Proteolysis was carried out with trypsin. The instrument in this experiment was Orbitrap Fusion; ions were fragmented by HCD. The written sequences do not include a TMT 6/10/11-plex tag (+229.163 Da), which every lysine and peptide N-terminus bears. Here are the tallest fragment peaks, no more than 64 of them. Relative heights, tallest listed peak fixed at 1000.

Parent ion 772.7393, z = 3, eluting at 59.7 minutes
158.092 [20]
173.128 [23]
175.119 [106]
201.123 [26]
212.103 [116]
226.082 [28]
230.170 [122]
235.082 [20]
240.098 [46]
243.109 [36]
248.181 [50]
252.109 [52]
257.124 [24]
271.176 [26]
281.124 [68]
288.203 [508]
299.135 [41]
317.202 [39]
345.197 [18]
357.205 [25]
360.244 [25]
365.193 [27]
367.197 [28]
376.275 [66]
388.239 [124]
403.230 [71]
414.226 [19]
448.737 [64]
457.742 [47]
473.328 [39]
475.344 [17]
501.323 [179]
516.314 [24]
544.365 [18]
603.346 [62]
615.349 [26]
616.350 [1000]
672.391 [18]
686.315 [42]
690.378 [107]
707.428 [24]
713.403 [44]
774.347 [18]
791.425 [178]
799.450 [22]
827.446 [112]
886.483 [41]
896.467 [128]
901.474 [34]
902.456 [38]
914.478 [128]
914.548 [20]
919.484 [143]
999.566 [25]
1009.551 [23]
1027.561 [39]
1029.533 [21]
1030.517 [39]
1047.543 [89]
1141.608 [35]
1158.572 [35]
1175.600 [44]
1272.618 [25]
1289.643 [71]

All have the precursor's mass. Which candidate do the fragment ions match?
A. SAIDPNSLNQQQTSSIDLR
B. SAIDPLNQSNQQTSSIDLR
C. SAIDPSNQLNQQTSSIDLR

It is A, SAIDPNSLNQQQTSSIDLR. Totals of matched b and y ions: 20 for A, 14 for B and 15 for C.

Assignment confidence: firm
What each peak is: 175.119 = y_1, 288.203 = y_2, 403.230 = y_3, 516.314 = y_4, 603.346 = y_5, 690.378 = y_6, 791.425 = y_7, 919.484 = y_8, 1047.543 = y_9, 1175.600 = y_10, 1289.643 = y_11, 317.202 = b_1, 388.239 = b_2, 501.323 = b_3, 616.350 = b_4, 713.403 = b_5, 827.446 = b_6, 914.478 = b_7, 1027.561 = b_8, 1141.608 = b_9, 158.092 = y_1-NH3, 271.176 = y_2-NH3, 901.474 = y_8-H2O, 902.456 = y_8-NH3, 1029.533 = y_9-H2O, 1030.517 = y_9-NH3, 1158.572 = y_10-NH3, 1272.618 = y_11-NH3, 896.467 = b_7-H2O, 1009.551 = b_8-H2O, 360.244 = a_2, 473.328 = a_3, 799.450 = a_6, 886.483 = a_7, 999.566 = a_8, 173.128 = int SL-CO, 201.123 = int SL, 212.103 = int PN, 243.109 = int NQ, 257.124 = int QQ, 281.124 = int PNS-H2O, 299.135 = int PNS, 230.170 = tag ion